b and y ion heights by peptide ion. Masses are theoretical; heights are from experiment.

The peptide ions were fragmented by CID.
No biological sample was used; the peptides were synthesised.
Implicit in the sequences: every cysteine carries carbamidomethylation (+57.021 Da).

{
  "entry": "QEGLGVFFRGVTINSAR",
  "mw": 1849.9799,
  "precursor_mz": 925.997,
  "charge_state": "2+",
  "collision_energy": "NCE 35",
  "mzs": [315.130,333.188,409.230,428.214,447.231,485.235,487.281,546.285,560.315,584.304,595.819,634.349,646.343,661.363,683.883,712.394,731.372,760.431,797.447,803.423,817.453,838.941,878.441,973.554,1034.542,1091.563,1120.622,1190.632,1267.691,1291.679,1366.759,1404.763,1423.781,1518.806,1536.865,1593.886,1605.838,1676.875,1722.929],
  "intensities": [0.01,0.02,0.01,0.01,0.03,0.02,0.03,0.02,0.03,0.05,0.03,0.04,0.03,0.08,0.02,0.05,0.03,0.06,1.00,0.04,0.23,0.08,0.06,0.02,0.11,0.03,0.03,0.05,0.02,0.03,0.01,0.05,0.01,0.02,0.01,0.01,0.03,0.10,0.01],
  "ann": ["b(3)","y(3)","y(8)²⁺","b(4)","y(4)","b(5)","y(9)²⁺","b(10)²⁺","y(5)","b(6)","b(11)²⁺","y(11)²⁺","b(12)²⁺","y(6)","y(12)²⁺","y(13)²⁺","b(7)","y(7)","y(15)²⁺","b(15)²⁺","y(8)","b(16)²⁺","b(8)","y(9)","b(9)","b(10)","y(10)","b(11)","y(11)","b(12)","y(12)","b(13)","y(13)","b(14)","y(14)","y(15)","b(15)","b(16)","y(16)"]
}

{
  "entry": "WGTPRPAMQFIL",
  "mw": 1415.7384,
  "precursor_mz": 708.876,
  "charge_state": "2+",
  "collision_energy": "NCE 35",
  "mzs": [244.108,245.186,345.156,348.185,392.254,442.208,449.224,488.276,513.253,520.313,536.802,586.787,587.326,598.310,615.837,643.329,651.353,695.362,722.391,766.399,819.443,897.440,975.544,1025.499,1072.597,1172.567,1173.645,1230.666,1285.651],
  "intensities": [0.01,0.02,0.03,0.01,0.01,0.01,0.01,0.01,0.07,0.03,0.02,0.65,0.65,0.06,0.01,1.00,0.02,0.01,0.01,0.03,0.04,0.08,0.01,0.13,0.07,0.19,0.06,0.01,0.01],
  "ann": ["b(2)","y(2)","b(3)","b(6)²⁺","y(3)","b(4)","b(8)²⁺","y(8)²⁺","b(9)²⁺","y(4)","y(9)²⁺","b(10)²⁺","y(10)²⁺","b(5)","y(11)²⁺","b(11)²⁺","y(5)","b(6)","y(6)","b(7)","y(7)","b(8)","y(8)","b(9)","y(9)","b(10)","y(10)","y(11)","b(11)"]
}

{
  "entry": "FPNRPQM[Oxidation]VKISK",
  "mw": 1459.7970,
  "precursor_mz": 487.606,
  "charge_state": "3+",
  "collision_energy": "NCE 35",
  "mzs": [147.113,174.118,234.145,238.166,245.128,258.140,287.700,347.229,359.171,361.217,370.696,425.247,444.213,473.773,475.324,493.747,515.273,551.824,557.795,574.392,608.845,612.325,614.337,657.372,657.853,721.428,740.384,849.486,887.419,946.539,986.488],
  "intensities": [0.05,0.01,0.03,0.01,0.12,0.06,0.04,0.03,0.11,0.02,0.05,0.09,0.19,0.29,0.53,0.02,0.04,0.06,0.06,0.05,0.77,0.09,0.14,1.00,1.00,0.02,0.01,0.01,0.01,0.01,0.01],
  "ann": ["y(1)","y(3)²⁺","y(2)","y(4)²⁺","b(2)","b(4)²⁺","y(5)²⁺","y(3)","b(3)","y(6)²⁺","b(6)²⁺","y(7)²⁺","b(7)²⁺","y(8)²⁺","y(4)","b(8)²⁺","b(4)","y(9)²⁺","b(9)²⁺","y(5)","y(10)²⁺","b(5)","b(10)²⁺","y(11)²⁺","b(11)²⁺","y(6)","b(6)","y(7)","b(7)","y(8)","b(8)"]
}

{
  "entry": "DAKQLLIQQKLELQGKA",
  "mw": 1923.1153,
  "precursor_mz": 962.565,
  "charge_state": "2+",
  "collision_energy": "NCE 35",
  "mzs": [275.171,315.166,403.230,443.225,516.314,556.309,628.372,640.390,645.357,669.393,741.456,758.441,761.454,782.477,805.485,825.483,853.994,869.533,886.536,905.051,910.536,918.041,1014.594,1038.594,1142.653,1166.689,1255.737,1279.773,1368.821,1408.816,1481.905,1521.900,1609.964,1649.958,1706.980,1738.058],
  "intensities": [0.01,0.02,0.04,0.04,0.10,0.07,0.02,0.01,0.10,0.13,0.02,0.13,0.05,0.18,0.10,0.14,0.11,0.15,0.16,0.42,0.10,1.00,0.11,0.08,0.24,0.16,0.30,0.15,0.18,0.21,0.09,0.16,0.03,0.09,0.02,0.01],
  "ann": ["y(3)","b(3)","y(4)","b(4)","y(5)","b(5)","y(11)²⁺","b(11)²⁺","y(6)","b(6)","y(13)²⁺","y(7)","b(13)²⁺","b(7)","y(14)²⁺","b(14)²⁺","b(15)²⁺","y(15)²⁺","y(8)","y(16)²⁺","b(8)","b(16)²⁺","y(9)","b(9)","y(10)","b(10)","y(11)","b(11)","y(12)","b(12)","y(13)","b(13)","y(14)","b(14)","b(15)","y(15)"]
}

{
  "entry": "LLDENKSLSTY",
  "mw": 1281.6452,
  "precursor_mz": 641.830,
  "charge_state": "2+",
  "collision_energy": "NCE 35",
  "mzs": [182.081,227.175,283.129,342.202,349.690,357.195,370.161,457.253,471.232,471.245,483.245,528.746,551.293,570.277,585.288,698.372,713.383,800.415,812.415,913.499,941.457,1000.531,1056.484,1101.579,1169.568],
  "intensities": [0.05,0.24,0.45,0.14,0.01,0.01,0.24,0.01,0.12,0.12,0.05,0.14,0.49,0.10,0.23,0.15,0.14,0.13,0.25,0.91,0.18,0.69,1.00,0.28,0.03],
  "ann": ["y(1)","b(2)","y(2)","b(3)","y(6)²⁺","b(6)²⁺","y(3)","b(8)²⁺","y(8)²⁺","b(4)","y(4)","y(9)²⁺","b(10)²⁺","y(5)","b(5)","y(6)","b(6)","b(7)","y(7)","b(8)","y(8)","b(9)","y(9)","b(10)","y(10)"]
}